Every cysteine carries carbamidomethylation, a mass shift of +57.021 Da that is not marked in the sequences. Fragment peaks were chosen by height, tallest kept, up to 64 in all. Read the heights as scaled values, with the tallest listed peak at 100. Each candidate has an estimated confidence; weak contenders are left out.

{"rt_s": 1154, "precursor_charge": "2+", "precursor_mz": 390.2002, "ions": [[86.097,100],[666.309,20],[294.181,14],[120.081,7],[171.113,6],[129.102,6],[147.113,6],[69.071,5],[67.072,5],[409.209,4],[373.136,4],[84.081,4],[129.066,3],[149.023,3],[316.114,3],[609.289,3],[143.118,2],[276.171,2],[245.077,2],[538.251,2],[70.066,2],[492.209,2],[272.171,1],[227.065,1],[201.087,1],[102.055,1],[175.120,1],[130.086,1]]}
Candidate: IGAEDFK
Confidence in the match: 0.99
Alternative assignments: none in contention
PTMs: none
Chemical formula: C35H54N8O12
Precursor mass error: -0.3 ppm
Explained intensity: 91%
Backbone bonds with an ion: 6 of 6
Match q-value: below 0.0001
From protein: TraB superfamily protein (CCNA_02312, A0A0H3CA42)
Protein positions: 106-112
Taxon: Caulobacter vibrioides
Precursor neutral mass: 778.386 Da
Order not fixed by the main ion series: none
What each peak is: 84.08 (Imm-K-NH3), 86.10 (Imm-L/I), 102.06 (Imm-E), 120.08 (Imm-F), 129.07 (internal GA), 129.10 (y1-H2O), 130.09 (y1-NH3), 143.12 (a2), 147.11 (y1), 171.11 (b2), 201.09 (internal AE), 227.07 (internal ED-H2O), 245.08 (internal ED), 276.17 (y2-H2O), 294.18 (y2), 316.11 (internal AED), 373.14 (internal GAED), 409.21 (y3), 538.25 (y4), 609.29 (y5), 666.31 (y6)

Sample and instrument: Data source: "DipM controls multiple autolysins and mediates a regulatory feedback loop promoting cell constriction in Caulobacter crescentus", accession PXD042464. Organism(s): Caulobacter vibrioides. The digest was prepared with trypsin. Instrument and fragmentation method: Q Exactive Plus, HCD.